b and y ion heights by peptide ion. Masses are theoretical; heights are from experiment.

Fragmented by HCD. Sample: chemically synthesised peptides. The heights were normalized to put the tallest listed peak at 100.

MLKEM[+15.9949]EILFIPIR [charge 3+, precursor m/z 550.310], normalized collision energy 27
175.12 7 y1
193.13 8 y3^2+
245.13 7 b2
249.67 3 y4^2+
288.20 1 y2
323.21 3 y5^2+
373.23 1 b3
379.75 5 y6^2+
385.26 78 y3
389.68 14 b6^2+
446.22 17 b7^2+
498.34 35 y4
502.76 7 b8^2+
576.30 6 b9^2+
638.85 1 y10^2+
645.41 100 y5
649.30 3 b5
702.90 14 y11^2+
758.49 58 y6
778.35 30 b6
871.58 2 y7
891.43 26 b7
1004.52 14 b8
1151.58 11 b9
1276.70 1 y10

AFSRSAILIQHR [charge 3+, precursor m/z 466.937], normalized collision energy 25
156.59 2 y2^2+
175.12 12 y1
219.11 7 b2
220.62 5 y3^2+
275.14 1 b5^2+
277.16 26 y4^2+
310.66 9 b6^2+
312.18 26 y2
333.71 29 y5^2+
367.20 8 b7^2+
390.25 5 y6^2+
423.75 9 b8^2+
440.24 100 y3
462.25 2 b4
480.29 2 b9^2+
544.32 1 b10^2+
547.33 1 y9^2+
549.28 2 b5
553.32 95 y4
590.85 58 y10^2+
612.85 2 b11^2+
620.32 47 b6
664.38 23 y11^2+
666.40 52 y5
733.40 92 b7
779.49 3 y6
846.48 61 b8
959.57 7 b9
1087.63 3 b10

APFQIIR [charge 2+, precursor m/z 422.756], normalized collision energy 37
169.10 16 b2
175.12 45 y1
265.18 1 y4^2+
288.20 12 y2
316.17 1 b3
338.71 1 y5^2+
387.24 5 y6^2+
401.29 29 y3
444.22 1 b4
529.35 67 y4
676.41 100 y5
773.47 11 y6

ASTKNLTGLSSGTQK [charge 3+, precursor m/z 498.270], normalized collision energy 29
147.11 14 y1
159.08 17 b2
275.17 5 y2
304.16 10 y6^2+
358.70 6 b7^2+
389.21 7 y8^2+
433.24 17 y4
487.27 5 b10^2+
502.26 7 b5
520.27 33 y5
559.30 13 b12^2+
607.30 100 y6
615.35 19 b6
667.87 11 y13^2+
711.38 8 y14^2+
716.39 6 b7
720.39 12 y7
773.42 35 b8
777.41 46 y8

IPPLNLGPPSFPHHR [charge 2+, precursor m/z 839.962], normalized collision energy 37
175.12 62 y1
211.14 59 b2
308.20 58 b3
312.18 17 y2
449.24 13 y3
487.75 15 y8^2+
535.32 27 b5
546.29 41 y4
783.42 75 y14^2+
877.44 23 y7
974.50 84 y8
1031.52 100 y9
1144.60 42 y10
1258.64 31 y11
1468.78 86 y13

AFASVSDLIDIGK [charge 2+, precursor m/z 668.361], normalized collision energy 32
147.11 4 y1
204.13 24 y2
219.11 100 b2
290.15 24 b3
317.22 22 y3
377.18 11 b4
432.25 32 y4
480.27 1 y9^2+
545.33 13 y5
658.41 17 y6
773.44 18 y7
860.47 95 y8
959.54 29 y9
1046.57 56 y10
1117.61 61 y11

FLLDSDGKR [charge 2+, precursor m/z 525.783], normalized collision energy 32
175.12 9 y1
261.16 46 b2
281.65 2 y5^2+
303.21 1 y2
339.16 3 y6^2+
360.24 19 y3
374.24 2 b3
395.71 22 y7^2+
452.25 15 y8^2+
475.26 4 y4
489.27 1 b4
562.29 29 y5
677.32 51 y6
691.33 1 b6
790.41 100 y7
903.49 8 y8

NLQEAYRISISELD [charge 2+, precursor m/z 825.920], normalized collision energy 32
134.04 25 y1
228.13 53 b2
247.13 100 y2
356.19 47 b3
376.17 5 y3
438.22 9 b7^2+
463.20 10 y4
485.24 13 b4
538.28 14 b9^2+
556.27 8 b5
663.32 6 y6
875.44 33 b7
932.50 18 y8
988.52 30 b8
1075.55 39 b9
1095.57 29 y9
1166.61 53 y10
1188.64 49 b10
1275.67 20 b11
1295.65 56 y11
1404.71 60 b12
1423.71 27 y12

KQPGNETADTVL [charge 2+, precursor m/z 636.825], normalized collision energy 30
132.10 24 y1
231.17 40 y2
257.16 36 b2
354.21 2 b3
378.19 5 b7^2+
413.71 5 b8^2+
471.22 16 b9^2+
521.74 89 b10^2+
525.28 4 b5
654.32 13 b6
755.37 17 b7
826.41 24 b8
941.43 34 b9
1016.49 21 y10
1042.48 100 b10
1141.55 21 b11